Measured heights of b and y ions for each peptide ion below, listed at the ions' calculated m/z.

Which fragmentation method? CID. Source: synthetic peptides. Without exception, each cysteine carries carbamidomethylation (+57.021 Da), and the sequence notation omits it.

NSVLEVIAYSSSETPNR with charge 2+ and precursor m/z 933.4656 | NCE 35
BEGIN PEAKS
386.215;52 [y3]
414.235;2 [b4]
487.262;93 [y4]
543.277;4 [b5]
612.796;2 [y11++]
616.305;19 [y5]
642.346;12 [b6]
703.337;57 [y6]
726.852;1 [y13++]
755.430;22 [b7]
783.394;2 [y14++]
790.369;42 [y7]
826.467;23 [b8]
876.444;15 [y16++]
877.401;70 [y8]
989.530;53 [b9]
1040.464;60 [y9]
1076.562;42 [b10]
1111.501;49 [y10]
1163.594;14 [b11]
1224.585;30 [y11]
1250.626;6 [b12]
1323.654;9 [y12]
1379.669;52 [b13]
1452.697;6 [y13]
1480.717;100 [b14]
1565.781;5 [y14]
1691.812;3 [b16]
END PEAKS

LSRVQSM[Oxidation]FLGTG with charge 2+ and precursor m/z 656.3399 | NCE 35
BEGIN PEAKS
234.108;8 [y3]
336.195;2 [b6++]
347.193;7 [y4]
357.224;11 [b3]
409.713;2 [b7++]
456.293;11 [b4]
483.247;27 [b8++]
494.261;21 [y5]
539.789;99 [b9++]
556.282;44 [y10++]
568.300;49 [b10++]
584.352;58 [b5]
599.798;10 [y11++]
618.824;93 [b11++]
641.296;13 [y6]
671.383;11 [b6]
728.328;24 [y7]
818.419;44 [b7]
856.387;10 [y8]
955.455;7 [y9]
965.487;39 [b8]
1078.571;100 [b9]
1111.556;5 [y10]
1135.593;20 [b10]
END PEAKS

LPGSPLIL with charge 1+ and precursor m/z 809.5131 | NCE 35
BEGIN PEAKS
245.186;4 [y2]
268.166;3 [b3]
355.198;11 [b4]
452.250;15 [b5]
455.323;50 [y4]
542.355;6 [y5]
565.334;43 [b6]
599.376;2 [y6]
678.419;100 [b7]
696.429;37 [y7]
END PEAKS

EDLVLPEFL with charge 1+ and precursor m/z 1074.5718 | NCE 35
BEGIN PEAKS
358.161;1 [b3]
457.229;2 [b4]
505.266;100 [y4]
570.313;11 [b5]
618.350;30 [y5]
667.366;1 [b6]
717.418;5 [y6]
796.409;7 [b7]
830.502;9 [y7]
943.477;45 [b8]
END PEAKS

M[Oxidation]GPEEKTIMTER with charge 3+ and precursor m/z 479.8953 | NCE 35
BEGIN PEAKS
175.119;7 [y1]
203.108;3 [y3++]
205.064;7 [b2]
268.628;10 [y4++]
302.117;1 [b3]
304.162;4 [y2]
325.171;7 [y5++]
344.652;3 [b6++]
375.694;6 [y6++]
395.176;8 [b7++]
405.209;42 [y3]
431.159;10 [b4]
439.742;3 [y7++]
451.718;29 [b8++]
504.263;12 [y8++]
517.238;7 [b9++]
536.250;100 [y4]
560.202;12 [b5]
567.762;1 [b10++]
568.784;4 [y9++]
617.311;51 [y10++]
632.283;4 [b11++]
645.822;21 [y11++]
649.334;12 [y5]
688.297;17 [b6]
750.381;6 [y6]
789.345;15 [b7]
902.429;8 [b8]
END PEAKS

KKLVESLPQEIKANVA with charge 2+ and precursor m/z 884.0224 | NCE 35
BEGIN PEAKS
257.197;1 [b2]
370.281;3 [b3]
469.350;5 [b4]
485.272;2 [y9++]
502.298;12 [y5]
576.835;2 [b10++]
598.392;9 [b5]
615.382;7 [y6]
633.377;5 [b11++]
649.851;2 [y12++]
685.424;5 [b6]
697.424;7 [b12++]
732.943;16 [b13++]
744.425;3 [y7]
789.964;33 [b14++]
798.508;62 [b7]
819.975;18 [y15++]
839.499;100 [b15++]
895.561;2 [b8]
969.536;55 [y9]
1023.620;6 [b9]
1082.620;6 [y10]
1152.662;14 [b10]
1169.652;11 [y11]
1265.746;32 [b11]
1298.695;8 [y12]
1393.841;6 [b12]
1397.763;5 [y13]
1464.878;2 [b13]
1510.848;7 [y14]
END PEAKS

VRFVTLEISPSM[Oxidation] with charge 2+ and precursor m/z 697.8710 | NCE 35
BEGIN PEAKS
253.085;7 [y2]
350.138;59 [y3]
403.245;1 [b3]
437.170;63 [y4]
502.314;10 [b4]
550.254;11 [y5]
571.832;2 [b10++]
603.361;7 [b5]
615.348;4 [b11++]
648.337;2 [y11++]
679.297;24 [y6]
716.445;23 [b6]
792.381;5 [y7]
845.488;20 [b7]
893.428;7 [y8]
958.572;100 [b8]
1045.604;100 [b9]
1139.565;3 [y10]
1229.689;7 [b11]
END PEAKS

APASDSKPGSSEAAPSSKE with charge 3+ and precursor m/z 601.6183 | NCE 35
BEGIN PEAKS
240.134;3 [b3]
274.140;3 [y5++]
276.155;1 [y2]
309.658;2 [y6++]
327.166;2 [b4]
442.193;6 [b5]
450.219;2 [y4]
493.233;1 [b11++]
529.225;5 [b6]
547.272;32 [y5]
557.754;11 [b12++]
573.767;6 [y12++]
593.273;5 [b13++]
618.309;7 [y6]
628.791;10 [b14++]
637.815;3 [y13++]
657.320;5 [b7]
681.331;27 [y14++]
689.346;7 [y7]
720.834;3 [b16++]
738.844;11 [y15++]
764.350;6 [b17++]
782.360;55 [y16++]
818.389;100 [y8]
828.397;4 [b18++]
866.405;4 [y18++]
898.427;1 [b10]
1146.527;5 [y12]
1256.575;2 [b14]
END PEAKS

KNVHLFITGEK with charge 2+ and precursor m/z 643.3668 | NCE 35
BEGIN PEAKS
243.145;4 [b2]
276.155;2 [y2]
333.177;12 [y3]
342.214;6 [b3]
434.225;27 [y4]
472.764;30 [y8++]
477.282;2 [b8++]
479.272;14 [b4]
505.793;2 [b9++]
522.298;5 [y9++]
547.309;17 [y5]
570.314;10 [b10++]
579.319;100 [y10++]
592.357;20 [b5]
694.377;48 [y6]
739.425;10 [b6]
807.461;50 [y7]
852.509;19 [b7]
944.520;66 [y8]
953.557;9 [b8]
1010.578;4 [b9]
1043.588;30 [y9]
1139.621;20 [b10]
1157.631;28 [y10]
END PEAKS

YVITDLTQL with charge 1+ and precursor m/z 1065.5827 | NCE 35
BEGIN PEAKS
361.208;3 [y3]
376.223;4 [b3]
474.292;6 [y4]
477.271;6 [b4]
589.319;5 [y5]
592.298;30 [b5]
690.367;16 [y6]
705.382;49 [b6]
803.451;26 [y7]
806.429;49 [b7]
934.488;100 [b8]
END PEAKS

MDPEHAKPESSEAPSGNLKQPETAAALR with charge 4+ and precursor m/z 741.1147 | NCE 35
BEGIN PEAKS
359.240;2 [y3]
414.732;8 [y8++]
430.277;3 [y4]
501.314;5 [y5]
518.232;25 [b9++]
542.809;8 [y10++]
599.351;3 [y11++]
602.362;7 [y6]
605.264;2 [b11++]
610.229;3 [b5]
656.373;3 [y12++]
669.785;12 [b12++]
681.266;8 [b6]
684.883;10 [y13++]
686.015;5 [y20+++]
705.304;44 [b13++]
712.000;17 [b20+++]
718.366;15 [y21+++]
728.399;10 [y14++]
731.405;2 [y7]
761.064;5 [y22+++]
776.926;100 [y15++]
784.743;7 [y23+++]
787.366;3 [b22+++]
797.346;3 [b15++]
809.361;5 [b7]
812.444;27 [y16++]
821.048;2 [b23+++]
828.457;54 [y8]
830.430;32 [y24+++]
868.406;3 [b25+++]
873.444;5 [y25+++]
876.966;7 [y17++]
882.878;8 [b17++]
892.085;2 [b26+++]
906.414;51 [b8]
920.482;5 [y18++]
929.780;2 [b27+++]
939.420;24 [b18++]
944.137;8 [y27+++]
956.516;19 [y9]
963.998;10 [y19++]
1003.468;20 [b19++]
1028.519;3 [y20++]
1067.497;3 [b20++]
1077.045;7 [y21++]
1084.611;3 [y10]
1409.600;3 [b13]
END PEAKS

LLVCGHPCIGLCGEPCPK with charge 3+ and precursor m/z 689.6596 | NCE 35
BEGIN PEAKS
227.175;5 [b2]
244.166;3 [y2]
326.244;3 [b3]
424.175;9 [y7++]
469.223;2 [b8++]
480.717;4 [y8++]
486.274;2 [b4]
501.249;24 [y4]
509.228;3 [y9++]
525.765;2 [b9++]
543.296;1 [b5]
554.276;7 [b10++]
565.770;1 [y10++]
610.818;8 [b11++]
630.292;3 [y5]
645.786;5 [y11++]
680.355;16 [b6]
719.344;2 [b13++]
777.408;2 [b7]
783.865;12 [b14++]
791.352;10 [y14++]
832.391;1 [b15++]
847.344;16 [y7]
871.367;28 [y15++]
912.407;5 [b16++]
920.902;100 [y16++]
937.438;2 [b8]
960.428;2 [y8]
977.444;1 [y17++]
1017.449;5 [y9]
1050.522;4 [b9]
1107.544;4 [b10]
1220.628;4 [b11]
END PEAKS

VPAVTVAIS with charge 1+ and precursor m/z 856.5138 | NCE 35
BEGIN PEAKS
268.166;3 [b3]
367.234;4 [b4]
468.282;8 [b5]
490.287;1 [y5]
567.350;22 [b6]
638.387;37 [b7]
751.471;100 [b8]
757.445;2 [y8]
END PEAKS

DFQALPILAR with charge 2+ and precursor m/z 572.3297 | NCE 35
BEGIN PEAKS
175.119;13 [y1]
246.156;10 [y2]
263.103;17 [b2]
285.192;5 [y5++]
341.734;8 [y6++]
359.240;11 [y3]
391.161;37 [b3]
441.282;97 [y8++]
462.198;100 [b4]
472.324;3 [y4]
514.816;6 [y9++]
569.377;25 [y5]
672.335;2 [b6]
682.461;74 [y6]
753.498;87 [y7]
785.419;4 [b7]
881.557;13 [y8]
898.503;9 [b8]
969.540;5 [b9]
END PEAKS